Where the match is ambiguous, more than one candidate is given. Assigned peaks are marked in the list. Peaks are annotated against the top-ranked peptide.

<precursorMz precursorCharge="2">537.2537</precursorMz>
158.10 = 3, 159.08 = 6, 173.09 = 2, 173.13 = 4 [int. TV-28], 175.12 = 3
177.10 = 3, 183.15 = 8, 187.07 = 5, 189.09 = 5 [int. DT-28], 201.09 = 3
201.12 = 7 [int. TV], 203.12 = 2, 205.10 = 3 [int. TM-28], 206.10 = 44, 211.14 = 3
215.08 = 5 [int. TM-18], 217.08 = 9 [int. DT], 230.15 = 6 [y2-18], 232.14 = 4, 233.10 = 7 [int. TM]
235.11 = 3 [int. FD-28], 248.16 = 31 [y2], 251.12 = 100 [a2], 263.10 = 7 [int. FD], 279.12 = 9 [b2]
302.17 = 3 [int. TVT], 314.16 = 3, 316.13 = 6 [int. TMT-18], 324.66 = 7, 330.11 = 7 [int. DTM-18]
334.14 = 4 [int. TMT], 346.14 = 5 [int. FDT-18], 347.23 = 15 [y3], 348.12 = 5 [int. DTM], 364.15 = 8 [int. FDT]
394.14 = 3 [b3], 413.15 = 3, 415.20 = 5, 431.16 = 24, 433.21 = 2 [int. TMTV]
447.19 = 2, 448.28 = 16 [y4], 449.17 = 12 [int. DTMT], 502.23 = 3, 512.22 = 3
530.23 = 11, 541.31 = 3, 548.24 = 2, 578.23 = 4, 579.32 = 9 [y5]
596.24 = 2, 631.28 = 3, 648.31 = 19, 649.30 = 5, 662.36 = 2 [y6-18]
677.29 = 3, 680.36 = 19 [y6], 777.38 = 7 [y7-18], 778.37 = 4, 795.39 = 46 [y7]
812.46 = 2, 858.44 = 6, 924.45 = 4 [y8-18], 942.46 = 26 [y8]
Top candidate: MFDTMTVTK
Assignment confidence: 99%
Competing matches: none
Mods: none
Share of listed intensity explained: 66%
Measured neutral mass: 1072.493 Da
Residues whose order the peaks leave open: T8-K9

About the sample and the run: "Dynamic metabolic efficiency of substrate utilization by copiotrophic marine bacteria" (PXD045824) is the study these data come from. Organisms in this study: Alteromonas macleodii and Ruegeria pomeroyi DSS-3. Experimental condition: strain: DSS-3; material: cells; medium: glucose + acetate. The protease used was trypsin. Data were collected on Orbitrap Fusion.